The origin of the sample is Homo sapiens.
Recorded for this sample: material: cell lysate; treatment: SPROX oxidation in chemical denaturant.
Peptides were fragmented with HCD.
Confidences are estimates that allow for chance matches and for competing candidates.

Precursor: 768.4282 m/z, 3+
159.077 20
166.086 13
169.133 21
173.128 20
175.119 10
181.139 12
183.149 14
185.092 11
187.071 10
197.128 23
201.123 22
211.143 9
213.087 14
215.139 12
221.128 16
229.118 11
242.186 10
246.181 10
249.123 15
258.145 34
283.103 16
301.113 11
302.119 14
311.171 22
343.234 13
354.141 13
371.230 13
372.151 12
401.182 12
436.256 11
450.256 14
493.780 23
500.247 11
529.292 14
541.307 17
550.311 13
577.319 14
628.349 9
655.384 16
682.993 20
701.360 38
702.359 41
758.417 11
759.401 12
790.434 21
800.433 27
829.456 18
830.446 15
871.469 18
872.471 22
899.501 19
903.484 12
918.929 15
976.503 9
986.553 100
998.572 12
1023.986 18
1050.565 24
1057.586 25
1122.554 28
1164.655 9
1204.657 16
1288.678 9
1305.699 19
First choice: TGVLKPGM(+15.99)VVTFAPVNVTTEVK
Match probability: 99%
Modifications: oxidation on M8; Molecular formula: C104H175N25O31S; Mass error: +0.9 ppm; Bond coverage: 12 of 21; Residues the ladder does not order: T1-G2, K5-M8, P14-V15, N16-V17, T18-E20, V21-K22
Assigned peaks: 159.08 [b2] | 246.18 [y2] | 258.15 [b3] | 302.12 [int PGM(+15.99)] | 311.17 [int PVN] | 343.23 [a4] | 371.23 [b4] | 401.18 [int PGM(+15.99)V] | 450.26 [b9++] | 493.78 [y9++] | 529.29 [y10++] | 541.31 [b11-H2O++] | 550.31 [b11++] | 577.32 [y5] | 790.43 [y7] | 800.43 [b8] | 872.47 [y8-NH3] | 899.50 [b9] | 986.55 [y9] | 998.57 [b10] | 1057.59 [y10] | 1204.66 [y11] | 1288.68 [y12-NH3] | 1305.70 [y12]